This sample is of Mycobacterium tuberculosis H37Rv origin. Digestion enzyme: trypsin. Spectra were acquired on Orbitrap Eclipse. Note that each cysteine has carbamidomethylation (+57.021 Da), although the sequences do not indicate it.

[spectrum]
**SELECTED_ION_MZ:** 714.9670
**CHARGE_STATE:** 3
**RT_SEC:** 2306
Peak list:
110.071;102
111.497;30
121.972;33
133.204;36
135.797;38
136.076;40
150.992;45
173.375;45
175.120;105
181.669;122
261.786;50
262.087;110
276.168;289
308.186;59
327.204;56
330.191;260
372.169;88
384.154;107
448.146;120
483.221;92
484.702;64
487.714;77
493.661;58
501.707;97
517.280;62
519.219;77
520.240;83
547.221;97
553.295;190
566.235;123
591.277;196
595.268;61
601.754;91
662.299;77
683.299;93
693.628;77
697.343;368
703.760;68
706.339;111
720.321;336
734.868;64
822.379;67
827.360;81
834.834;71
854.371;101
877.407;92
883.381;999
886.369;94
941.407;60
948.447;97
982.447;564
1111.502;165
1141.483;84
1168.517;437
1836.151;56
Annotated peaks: {"y1": 175.120, "y5": 595.268, "y7": 827.360, "y8": 941.407, "y10": 1141.483, "y16++": 886.369, "b3": 372.169, "b9++": 501.707, "b10++": 566.235, "b11++": 601.754, "y8-CH4SO": 877.407, "y9-CH4SO": 948.447, "y16-CH4SO++": 854.371, "imm(H)": 110.071, "imm(Y)": 136.076}
Likeliest peptide: AYHAM[Oxidation]SSTHEANTMAMM[Oxidation]AR
Conf.: possible, 45%
Other candidates: AYHAM[Oxidation]SSTHEANTMAM[Oxidation]MAR (possible, 40%)
The fragments leave the site open.
Species: Mycobacterium tuberculosis